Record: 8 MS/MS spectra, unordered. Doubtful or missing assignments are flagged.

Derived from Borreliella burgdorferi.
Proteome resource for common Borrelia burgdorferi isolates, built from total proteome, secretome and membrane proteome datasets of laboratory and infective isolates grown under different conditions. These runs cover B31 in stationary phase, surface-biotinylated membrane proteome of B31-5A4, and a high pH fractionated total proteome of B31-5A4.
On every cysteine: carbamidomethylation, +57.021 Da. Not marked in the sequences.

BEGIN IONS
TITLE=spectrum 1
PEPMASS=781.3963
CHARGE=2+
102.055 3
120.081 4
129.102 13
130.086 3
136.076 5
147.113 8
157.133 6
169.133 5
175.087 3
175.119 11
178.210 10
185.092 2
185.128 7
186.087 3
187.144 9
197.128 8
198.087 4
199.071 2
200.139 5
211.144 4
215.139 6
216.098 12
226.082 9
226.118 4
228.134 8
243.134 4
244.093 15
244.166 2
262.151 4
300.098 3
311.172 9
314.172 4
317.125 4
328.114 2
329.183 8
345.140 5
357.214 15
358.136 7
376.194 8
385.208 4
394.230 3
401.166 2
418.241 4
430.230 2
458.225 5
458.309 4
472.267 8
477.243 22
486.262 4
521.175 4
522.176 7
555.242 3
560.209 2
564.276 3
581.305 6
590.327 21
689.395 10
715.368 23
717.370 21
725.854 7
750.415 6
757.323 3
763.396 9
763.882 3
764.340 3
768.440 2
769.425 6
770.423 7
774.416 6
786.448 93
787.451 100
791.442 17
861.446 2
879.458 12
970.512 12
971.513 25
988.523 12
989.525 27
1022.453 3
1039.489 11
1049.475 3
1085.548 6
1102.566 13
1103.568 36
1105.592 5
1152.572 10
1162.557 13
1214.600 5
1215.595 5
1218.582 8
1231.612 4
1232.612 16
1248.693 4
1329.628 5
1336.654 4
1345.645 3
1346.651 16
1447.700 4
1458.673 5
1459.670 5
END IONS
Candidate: LTNENW[Oxidation]PVLTNSR with an M+2 precursor (prob. 0.90); LTNEN[Deamidated]W[Oxidation]PVLTNSR with an M+1 precursor (prob. 0.10)
The extra dalton could be deamidation or an isotope peak.
Mods: oxidation on W6 | Neutral mass: 1560.778 Da (M+2 peak) | Stretches of unproven order: L1-T2
Peak annotations (first sequence): {"175.119": "y1", "262.151": "y2", "376.194": "y3", "477.243": "y4", "590.327": "y5", "689.395": "y6", "786.448": "y7", "988.523": "y8", "1102.566": "y9", "1231.612": "y10", "1345.645": "y11", "215.139": "b2", "329.183": "b3", "458.225": "b4", "768.440": "y7-H2O", "769.425": "y7-NH3", "970.512": "y8-H2O", "1085.548": "y9-NH3", "197.128": "b2-H2O", "311.172": "b3-H2O", "555.242": "b5-NH3", "757.323": "b6-NH3", "187.144": "a2", "430.230": "a4", "345.140": "int TNE", "358.136": "int NEN", "560.209": "int NENW[Oxidation]", "102.055": "E immonium", "770.423": "y7-NH3 isotope", "787.451": "y7 isotope", "971.513": "y8-H2O isotope", "989.525": "y8 isotope", "1103.568": "y9 isotope", "1232.612": "y10 isotope", "1346.651": "y11 isotope"}

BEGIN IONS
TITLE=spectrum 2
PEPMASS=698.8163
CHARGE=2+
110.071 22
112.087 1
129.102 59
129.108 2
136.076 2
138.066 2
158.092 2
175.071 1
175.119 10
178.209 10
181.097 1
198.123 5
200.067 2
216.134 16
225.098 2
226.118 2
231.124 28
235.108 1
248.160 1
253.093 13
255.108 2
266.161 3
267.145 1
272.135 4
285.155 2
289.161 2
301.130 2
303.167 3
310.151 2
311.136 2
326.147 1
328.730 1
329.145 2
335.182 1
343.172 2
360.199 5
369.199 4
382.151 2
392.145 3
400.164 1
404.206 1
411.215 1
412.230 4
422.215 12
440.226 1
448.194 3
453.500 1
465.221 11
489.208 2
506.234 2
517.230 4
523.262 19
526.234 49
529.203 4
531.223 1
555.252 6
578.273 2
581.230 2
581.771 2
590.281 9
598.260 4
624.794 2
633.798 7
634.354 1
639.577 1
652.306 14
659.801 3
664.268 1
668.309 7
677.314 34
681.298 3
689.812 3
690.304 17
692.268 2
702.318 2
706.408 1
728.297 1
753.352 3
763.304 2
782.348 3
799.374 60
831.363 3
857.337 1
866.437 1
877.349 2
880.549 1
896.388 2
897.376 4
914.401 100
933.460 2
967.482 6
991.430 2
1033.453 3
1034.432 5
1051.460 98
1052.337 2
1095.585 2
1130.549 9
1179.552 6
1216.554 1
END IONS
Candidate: [Acetyl]-SSKHDFEYANR with an M+1 precursor (prob. 0.90)
Mods: acetylation on the N-terminus | Neutral mass: 1395.618 Da (M+1 peak) | Stretches of unproven order: none
Peak annotations: {"175.119": "y1", "289.161": "y2", "360.199": "y3", "523.262": "y4", "652.306": "y5", "799.374": "y6", "914.401": "y7", "1051.460": "y8", "526.234": "y8++", "1179.552": "y9", "590.281": "y9++", "633.798": "y10++", "158.092": "y1-NH3", "272.135": "y2-NH3", "343.172": "y3-NH3", "506.234": "y4-NH3", "782.348": "y6-NH3", "896.388": "y7-H2O", "897.376": "y7-NH3", "1033.453": "y8-H2O", "1034.432": "y8-NH3", "517.230": "y8-H2O++", "581.771": "y9-NH3++", "624.794": "y10-H2O++", "198.123": "int SK-H2O", "216.134": "int SK", "225.098": "int HD-CO", "235.108": "int YA", "253.093": "int HD", "266.161": "int KH", "392.145": "int DFE", "400.164": "int HDF", "529.203": "int HDFE", "110.071": "H immonium", "112.087": "R-NH3 immonium", "136.076": "Y immonium"}

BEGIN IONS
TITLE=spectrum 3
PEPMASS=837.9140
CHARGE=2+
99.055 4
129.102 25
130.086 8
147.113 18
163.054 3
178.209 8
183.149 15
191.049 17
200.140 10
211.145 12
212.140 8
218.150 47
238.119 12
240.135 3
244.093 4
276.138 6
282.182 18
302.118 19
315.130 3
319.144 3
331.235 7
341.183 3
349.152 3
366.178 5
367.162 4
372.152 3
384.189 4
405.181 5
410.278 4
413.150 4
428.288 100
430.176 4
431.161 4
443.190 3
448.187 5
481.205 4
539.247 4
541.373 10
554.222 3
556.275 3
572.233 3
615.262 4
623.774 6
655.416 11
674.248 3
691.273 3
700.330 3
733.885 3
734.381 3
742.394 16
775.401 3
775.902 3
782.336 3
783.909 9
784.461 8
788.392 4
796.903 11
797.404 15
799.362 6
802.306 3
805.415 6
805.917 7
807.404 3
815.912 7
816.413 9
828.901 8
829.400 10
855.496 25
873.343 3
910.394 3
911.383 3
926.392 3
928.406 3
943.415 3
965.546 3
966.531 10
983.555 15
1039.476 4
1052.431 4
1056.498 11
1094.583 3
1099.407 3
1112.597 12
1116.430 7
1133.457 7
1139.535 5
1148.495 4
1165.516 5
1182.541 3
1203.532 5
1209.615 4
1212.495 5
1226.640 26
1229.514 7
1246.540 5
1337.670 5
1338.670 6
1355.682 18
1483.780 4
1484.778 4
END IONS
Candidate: [Acetyl]-M[Oxidation]KENEQAENLPIAK with an M+2 precursor (prob. 0.85); [Acetyl]-M[Oxidation]KEN[Deamidated]EQAENLPIAK with an M+1 precursor (prob. 0.10)
The extra dalton could be deamidation or an isotope peak.
Mods: acetylation on the N-terminus and oxidation on M1 | Neutral mass: 1673.813 Da (M+2 peak) | Stretches of unproven order: none
Peak annotations (first sequence): {"147.113": "y1", "218.150": "y2", "331.235": "y3", "428.288": "y4", "541.373": "y5", "655.416": "y6", "784.461": "y7", "855.496": "y8", "983.555": "y9", "1112.597": "y10", "1226.640": "y11", "1355.682": "y12", "1483.780": "y13", "742.394": "y13++", "129.102": "y1-H2O", "130.086": "y1-NH3", "200.140": "y2-H2O", "410.278": "y4-H2O", "965.546": "y9-H2O", "966.531": "y9-NH3", "1094.583": "y10-H2O", "1209.615": "y11-NH3", "1337.670": "y12-H2O", "733.885": "y13-NH3++", "183.149": "int LP-CO", "211.145": "int LP", "244.093": "int EN", "282.182": "int PIA", "315.130": "int AEN", "372.152": "int NEQ", "443.190": "int NEQA", "734.381": "y13-NH3++ isotope", "1338.670": "y12-H2O isotope", "1484.778": "y13 isotope"}

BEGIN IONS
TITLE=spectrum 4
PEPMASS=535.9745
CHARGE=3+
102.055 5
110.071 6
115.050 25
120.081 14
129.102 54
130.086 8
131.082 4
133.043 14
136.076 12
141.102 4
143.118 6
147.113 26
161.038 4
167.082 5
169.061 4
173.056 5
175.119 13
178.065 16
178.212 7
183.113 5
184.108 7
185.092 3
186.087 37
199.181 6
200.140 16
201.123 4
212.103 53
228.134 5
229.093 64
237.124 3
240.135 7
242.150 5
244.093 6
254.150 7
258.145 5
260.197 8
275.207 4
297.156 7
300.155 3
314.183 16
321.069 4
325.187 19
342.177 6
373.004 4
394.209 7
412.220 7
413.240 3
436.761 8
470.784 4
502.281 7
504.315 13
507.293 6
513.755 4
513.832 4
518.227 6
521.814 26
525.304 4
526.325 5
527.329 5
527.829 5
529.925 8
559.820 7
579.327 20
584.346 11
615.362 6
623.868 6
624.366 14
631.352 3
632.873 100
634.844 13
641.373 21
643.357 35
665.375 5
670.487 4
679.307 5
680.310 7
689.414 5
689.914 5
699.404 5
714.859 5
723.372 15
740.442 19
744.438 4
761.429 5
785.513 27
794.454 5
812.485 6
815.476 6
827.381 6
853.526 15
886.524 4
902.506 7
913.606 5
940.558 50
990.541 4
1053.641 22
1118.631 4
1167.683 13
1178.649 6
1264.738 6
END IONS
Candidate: [Acetyl]-AN[Deamidated]IPNISIVHTQKK (prob. 0.65); [Acetyl]-ANIPNISIVHTQKK with an M+1 precursor (prob. 0.25)
The extra dalton could be deamidation or an isotope peak.
Neutral mass: 1604.902 Da
Peak annotations (first sequence): {"147.113": "y1", "275.207": "y2", "504.315": "y4", "641.373": "y5", "740.442": "y6", "853.526": "y7", "940.558": "y8", "470.784": "y8++", "1053.641": "y9", "527.329": "y9++", "1167.683": "y10", "584.346": "y10++", "1264.738": "y11", "632.873": "y11++", "689.414": "y12++", "129.102": "y1-H2O", "130.086": "y1-NH3", "623.868": "y11-H2O++", "325.187": "int IPN", "412.220": "int PNIS", "525.304": "int PNISI", "624.366": "int PNISIV", "110.071": "H immonium", "527.829": "y9++ isotope", "689.914": "y12++ isotope"}

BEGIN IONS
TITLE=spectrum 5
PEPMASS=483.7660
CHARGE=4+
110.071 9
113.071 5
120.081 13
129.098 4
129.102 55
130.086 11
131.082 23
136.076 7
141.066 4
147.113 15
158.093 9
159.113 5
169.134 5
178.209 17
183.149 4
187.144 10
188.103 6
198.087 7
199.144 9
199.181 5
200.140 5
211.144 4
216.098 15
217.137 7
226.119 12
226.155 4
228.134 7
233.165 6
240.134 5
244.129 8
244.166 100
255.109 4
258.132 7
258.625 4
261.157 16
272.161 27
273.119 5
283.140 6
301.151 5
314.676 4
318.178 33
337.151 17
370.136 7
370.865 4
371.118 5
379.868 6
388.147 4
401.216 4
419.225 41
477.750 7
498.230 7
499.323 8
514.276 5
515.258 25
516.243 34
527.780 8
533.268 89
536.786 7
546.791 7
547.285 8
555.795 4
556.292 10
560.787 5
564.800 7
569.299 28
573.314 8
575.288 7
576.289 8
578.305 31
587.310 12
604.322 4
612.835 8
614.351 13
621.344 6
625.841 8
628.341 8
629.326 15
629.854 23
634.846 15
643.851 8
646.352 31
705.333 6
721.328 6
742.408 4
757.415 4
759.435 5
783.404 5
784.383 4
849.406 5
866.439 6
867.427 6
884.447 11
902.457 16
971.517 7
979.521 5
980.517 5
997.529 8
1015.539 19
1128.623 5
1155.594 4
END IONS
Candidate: none found
Neutral mass: 1931.035 Da

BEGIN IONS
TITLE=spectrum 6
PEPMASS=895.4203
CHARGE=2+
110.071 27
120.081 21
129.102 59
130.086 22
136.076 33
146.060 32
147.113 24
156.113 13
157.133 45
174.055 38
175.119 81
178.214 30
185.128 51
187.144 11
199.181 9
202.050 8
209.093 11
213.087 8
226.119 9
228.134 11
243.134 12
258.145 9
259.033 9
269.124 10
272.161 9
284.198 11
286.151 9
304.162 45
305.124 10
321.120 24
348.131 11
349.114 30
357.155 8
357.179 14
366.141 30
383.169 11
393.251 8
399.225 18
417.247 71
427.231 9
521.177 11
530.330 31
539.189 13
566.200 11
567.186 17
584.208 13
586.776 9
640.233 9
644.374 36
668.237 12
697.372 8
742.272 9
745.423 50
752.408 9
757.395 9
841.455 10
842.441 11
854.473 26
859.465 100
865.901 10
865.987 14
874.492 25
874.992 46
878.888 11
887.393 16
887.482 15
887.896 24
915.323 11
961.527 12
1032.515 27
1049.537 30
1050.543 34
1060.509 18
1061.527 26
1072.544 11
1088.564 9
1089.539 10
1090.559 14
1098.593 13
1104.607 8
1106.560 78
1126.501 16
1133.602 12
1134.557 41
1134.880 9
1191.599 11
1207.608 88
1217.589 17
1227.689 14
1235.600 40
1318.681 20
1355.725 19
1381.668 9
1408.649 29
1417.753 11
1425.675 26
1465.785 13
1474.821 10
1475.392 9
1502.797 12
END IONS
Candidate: [Acetyl]-N[Deamidated]DKWTGWNTNILER (prob. 0.80); [Acetyl]-NDKWTGWNTNILER with an M+1 precursor (prob. 0.10)
The extra dalton could be deamidation or an isotope peak.
Neutral mass: 1788.826 Da
Peak annotations (first sequence): {"175.119": "y1", "304.162": "y2", "417.247": "y3", "530.330": "y4", "644.374": "y5", "745.423": "y6", "859.465": "y7", "286.151": "y2-H2O", "841.455": "y7-H2O", "842.441": "y7-NH3"}

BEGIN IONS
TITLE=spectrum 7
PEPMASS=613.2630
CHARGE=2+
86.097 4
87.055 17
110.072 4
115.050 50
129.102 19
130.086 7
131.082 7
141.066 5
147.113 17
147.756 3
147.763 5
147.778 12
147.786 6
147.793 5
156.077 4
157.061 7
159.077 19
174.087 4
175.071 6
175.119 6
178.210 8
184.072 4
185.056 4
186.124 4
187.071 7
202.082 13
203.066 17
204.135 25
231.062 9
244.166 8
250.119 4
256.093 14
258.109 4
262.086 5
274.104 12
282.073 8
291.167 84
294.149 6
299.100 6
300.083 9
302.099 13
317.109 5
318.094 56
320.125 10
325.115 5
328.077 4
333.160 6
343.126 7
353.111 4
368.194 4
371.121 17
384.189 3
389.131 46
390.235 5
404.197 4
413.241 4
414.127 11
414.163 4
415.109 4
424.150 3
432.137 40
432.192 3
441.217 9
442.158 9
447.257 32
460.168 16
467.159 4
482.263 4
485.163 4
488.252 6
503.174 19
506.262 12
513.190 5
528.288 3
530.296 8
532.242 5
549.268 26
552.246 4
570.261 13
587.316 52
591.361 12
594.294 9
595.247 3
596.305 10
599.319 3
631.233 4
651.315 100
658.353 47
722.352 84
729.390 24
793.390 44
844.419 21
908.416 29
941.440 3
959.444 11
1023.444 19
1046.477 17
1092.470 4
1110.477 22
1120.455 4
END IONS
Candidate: [Acetyl]-ASDDAAGM[Oxidation]GVSGK with an M+2 precursor (prob. 0.90)
Mods: acetylation on the N-terminus and oxidation on M8 | Neutral mass: 1224.511 Da (M+2 peak) | Stretches of unproven order: none
Peak annotations: {"147.113": "y1", "204.135": "y2", "291.167": "y3", "390.235": "y4", "447.257": "y5", "594.294": "y6", "651.315": "y7", "722.352": "y8", "793.390": "y9", "908.416": "y10", "1023.444": "y11", "1110.477": "y12", "129.102": "y1-H2O", "130.086": "y1-NH3", "186.124": "y2-H2O", "530.296": "y6-CH4SO", "587.316": "y7-CH4SO", "658.353": "y8-CH4SO", "729.390": "y9-CH4SO", "844.419": "y10-CH4SO", "959.444": "y11-CH4SO", "1046.477": "y12-CH4SO", "1092.470": "y12-H2O", "258.109": "int DAA", "262.086": "int GM[Oxidation]G", "300.083": "int SDD-H2O", "302.099": "int DDA", "318.094": "int SDD", "389.131": "int SDDA"}

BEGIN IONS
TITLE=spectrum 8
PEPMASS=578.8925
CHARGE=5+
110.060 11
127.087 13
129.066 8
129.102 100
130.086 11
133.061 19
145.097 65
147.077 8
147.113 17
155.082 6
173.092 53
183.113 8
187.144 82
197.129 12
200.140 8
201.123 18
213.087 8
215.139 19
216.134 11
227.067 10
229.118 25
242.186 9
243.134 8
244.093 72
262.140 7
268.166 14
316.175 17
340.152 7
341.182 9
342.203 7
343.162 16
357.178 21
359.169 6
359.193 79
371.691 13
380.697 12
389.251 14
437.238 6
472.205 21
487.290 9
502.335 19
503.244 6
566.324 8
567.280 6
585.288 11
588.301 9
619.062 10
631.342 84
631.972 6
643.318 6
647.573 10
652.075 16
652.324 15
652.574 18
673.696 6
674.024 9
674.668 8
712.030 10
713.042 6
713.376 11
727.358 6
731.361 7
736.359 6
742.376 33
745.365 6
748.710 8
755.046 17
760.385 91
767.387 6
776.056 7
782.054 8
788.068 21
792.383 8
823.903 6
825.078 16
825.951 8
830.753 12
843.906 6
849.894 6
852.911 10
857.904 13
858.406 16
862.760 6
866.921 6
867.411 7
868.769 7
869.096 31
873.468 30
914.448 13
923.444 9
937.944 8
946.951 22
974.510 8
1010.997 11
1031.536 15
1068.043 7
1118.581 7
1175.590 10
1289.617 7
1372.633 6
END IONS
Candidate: ATIDQVELKGTSDKNN[Deamidated]GSGTLEGSKPDK (prob. 0.70); ATIDQVELKGTSDKN[Deamidated]NGSGTLEGSKPDK (prob. 0.20)
The fragments leave the site open.
Neutral mass: 2889.426 Da
Peak annotations (first sequence): {"147.113": "y1", "262.140": "y2", "359.193": "y3", "487.290": "y4", "631.342": "y6", "316.175": "y6++", "760.385": "y7", "380.697": "y7++", "873.468": "y8", "437.238": "y8++", "974.510": "y9", "1031.536": "y10", "1118.581": "y11", "1175.590": "y12", "588.301": "y12++", "946.951": "y19++", "1010.997": "y20++", "712.030": "y21+++", "755.046": "y22+++", "788.068": "y23+++", "830.753": "y24+++", "869.096": "y25+++", "173.092": "b2", "129.102": "y1-H2O", "130.086": "y1-NH3", "341.182": "y3-H2O", "742.376": "y7-H2O", "371.691": "y7-H2O++", "937.944": "y19-H2O++", "155.082": "b2-H2O", "268.166": "b3-H2O", "145.097": "a2", "187.144": "int TI-CO", "197.129": "int TI-H2O", "201.123": "int ID-CO", "213.087": "int PD", "215.139": "int TI", "216.134": "int SK", "229.118": "int ID", "242.186": "int LK", "243.134": "int EL", "244.093": "int DQ", "342.203": "int VEL", "343.162": "int DQV", "357.178": "int IDQ", "472.205": "int DQVE"}